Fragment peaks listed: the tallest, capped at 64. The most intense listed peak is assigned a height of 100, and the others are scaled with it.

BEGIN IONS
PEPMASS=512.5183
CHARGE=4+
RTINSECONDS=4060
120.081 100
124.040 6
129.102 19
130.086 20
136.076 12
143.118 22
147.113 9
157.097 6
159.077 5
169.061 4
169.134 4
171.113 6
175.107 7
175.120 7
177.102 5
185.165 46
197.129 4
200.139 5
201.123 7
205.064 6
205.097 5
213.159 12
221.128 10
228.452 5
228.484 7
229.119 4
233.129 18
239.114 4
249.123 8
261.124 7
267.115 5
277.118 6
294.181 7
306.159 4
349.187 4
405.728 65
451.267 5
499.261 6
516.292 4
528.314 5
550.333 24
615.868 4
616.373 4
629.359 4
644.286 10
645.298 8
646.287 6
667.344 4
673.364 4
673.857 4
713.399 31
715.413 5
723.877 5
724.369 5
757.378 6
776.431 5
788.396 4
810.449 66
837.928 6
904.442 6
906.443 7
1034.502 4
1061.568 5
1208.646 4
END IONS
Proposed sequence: TTGIVETHFTFKDLYFK, 90%
Modifications: none | Elemental formula: C98H143N21O27 | Error: -1.0 ppm | Explained intensity: 28% | Protein match: Guanine nucleotide-binding protein G(i) subunit alpha-3 (GNAI3, P08754) | Location: 181-197 | Taxon: Homo sapiens | Measured neutral mass: 2046.044 Da
Peak assignments: 147.11 y_1 +K, 294.18 y_2 +F, 1061.57 y_8, 1208.65 y_9 +F, 723.88 y_11++ +TH, 788.40 y_12++ +E, 837.93 y_13++ +V, 129.10 y_1-H2O, 130.09 y_1-NH3, 667.34 y_5-H2O, 175.11 a_2, 120.08 immonium F, 136.08 immonium Y

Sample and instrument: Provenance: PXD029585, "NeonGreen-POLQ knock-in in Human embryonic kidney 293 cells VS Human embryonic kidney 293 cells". This sample is of Homo sapiens origin. Experimental condition: strain: HEK-293T; material: nuclear extract; extract: mNeonGreen-Trap immunoprecipitation. The protein sample was treated with trypsin for digestion. The mass spectrometer used was Orbitrap Exploris 480, with HCD as the fragmentation method.